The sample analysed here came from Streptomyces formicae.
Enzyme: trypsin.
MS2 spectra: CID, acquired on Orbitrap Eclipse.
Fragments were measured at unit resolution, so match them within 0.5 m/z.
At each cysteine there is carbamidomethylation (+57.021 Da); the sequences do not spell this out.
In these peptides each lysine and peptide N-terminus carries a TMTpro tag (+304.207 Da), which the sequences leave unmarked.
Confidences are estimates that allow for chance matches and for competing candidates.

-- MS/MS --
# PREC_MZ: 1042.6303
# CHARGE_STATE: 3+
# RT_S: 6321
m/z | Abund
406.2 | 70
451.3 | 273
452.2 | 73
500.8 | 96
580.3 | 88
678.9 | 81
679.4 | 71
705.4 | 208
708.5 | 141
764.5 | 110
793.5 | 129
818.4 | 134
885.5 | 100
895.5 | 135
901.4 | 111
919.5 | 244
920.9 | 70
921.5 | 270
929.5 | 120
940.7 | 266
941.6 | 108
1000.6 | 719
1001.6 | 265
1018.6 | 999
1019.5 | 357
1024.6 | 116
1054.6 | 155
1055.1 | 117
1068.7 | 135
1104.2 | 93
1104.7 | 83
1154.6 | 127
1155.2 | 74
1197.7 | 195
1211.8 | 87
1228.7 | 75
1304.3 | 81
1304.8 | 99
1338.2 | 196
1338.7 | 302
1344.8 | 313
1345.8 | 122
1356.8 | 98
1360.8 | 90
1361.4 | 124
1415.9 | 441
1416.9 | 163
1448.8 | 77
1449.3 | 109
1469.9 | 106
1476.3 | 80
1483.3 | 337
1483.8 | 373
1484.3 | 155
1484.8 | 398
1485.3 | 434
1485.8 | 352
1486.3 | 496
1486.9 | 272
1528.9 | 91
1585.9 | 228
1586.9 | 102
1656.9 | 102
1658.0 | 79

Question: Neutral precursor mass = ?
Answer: The expression (m/z − 1.00728) × 3 evaluates to 3124.869 Da.

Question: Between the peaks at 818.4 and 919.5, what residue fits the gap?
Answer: The gap is 101.1, which matches threonine (T), residue mass 101.0.

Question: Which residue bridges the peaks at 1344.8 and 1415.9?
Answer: The residue matching the gap of 71.1 is alanine (A), residue mass 71.0.

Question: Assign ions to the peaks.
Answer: y1 451.3, y3 940.7, y4 1068.7, y5 1197.7, y6 1344.8, y7 1415.9, y7 2+ 708.5, y8 1528.9, y9 1585.9, y9 2+ 793.5, y10 1656.9, y11 2+ 885.5, y12 2+ 921.5, y15 2+ 1054.6, y16 2+ 1104.2, y17 2+ 1154.6, y20 2+ 1304.8, y21 2+ 1360.8, b1 406.2, b4 705.4, b5 818.4, b6 919.5, b7 1018.6, b9 1228.7, b11 1356.8, b11 2+ 678.9, b12 1469.9, b21 2+ 1338.7, b7-H2O 1000.6, y1 13C 452.2, y3 13C 941.6, b7-H2O 13C 1001.6, b7 13C 1019.5, y6 13C 1345.8, y7 13C 1416.9, y9 13C 1586.9, y10 13C 1658.0

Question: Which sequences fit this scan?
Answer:
- TLGELTVPLGALAGIAFEQGKK - 99%

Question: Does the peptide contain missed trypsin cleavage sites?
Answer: 1, after K21.

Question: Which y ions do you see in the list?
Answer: y1, y3, y4, y5, y6, y7, y8, y9, y10, y11, y12, y15, y16, y17, y20 and y21.

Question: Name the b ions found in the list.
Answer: b1, b4, b5, b6, b7, b9, b11, b12 and b21.